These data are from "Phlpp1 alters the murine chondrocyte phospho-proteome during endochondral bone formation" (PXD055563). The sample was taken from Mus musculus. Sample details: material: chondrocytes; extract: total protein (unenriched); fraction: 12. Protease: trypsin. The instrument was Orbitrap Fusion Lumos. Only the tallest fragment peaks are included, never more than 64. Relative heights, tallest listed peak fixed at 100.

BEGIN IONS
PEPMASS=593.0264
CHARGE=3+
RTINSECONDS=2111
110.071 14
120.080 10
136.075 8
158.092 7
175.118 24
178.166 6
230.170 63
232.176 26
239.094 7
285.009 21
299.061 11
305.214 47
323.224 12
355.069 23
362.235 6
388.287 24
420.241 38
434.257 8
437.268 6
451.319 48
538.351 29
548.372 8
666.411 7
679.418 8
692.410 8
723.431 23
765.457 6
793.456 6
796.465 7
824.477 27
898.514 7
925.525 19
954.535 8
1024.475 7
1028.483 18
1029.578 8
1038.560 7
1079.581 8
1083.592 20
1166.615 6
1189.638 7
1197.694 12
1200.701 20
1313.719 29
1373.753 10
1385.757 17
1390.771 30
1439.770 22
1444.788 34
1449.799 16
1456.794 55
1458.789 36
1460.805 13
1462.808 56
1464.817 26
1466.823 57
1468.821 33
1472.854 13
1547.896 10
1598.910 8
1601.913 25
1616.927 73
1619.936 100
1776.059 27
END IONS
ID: [TMTpro]-DK[TMTpro]TTGQSK[TMTpro] [0.90]
Theoretical neutral mass: 1776.0563 Da; Precursor mass error: +0.6 ppm; Bond coverage: 7 of 7; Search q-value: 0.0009; Observed mass: 1776.057 Da; Residues whose order the peaks leave open: none
Annotated peaks:
- 305.214: intact tag
- 420.241: b1+
- 451.319: y1+
- 538.351: y2+
- 666.411: y3+
- 679.418: y7++
- 723.431: y4+
- 824.477: y5+
- 925.525: y6+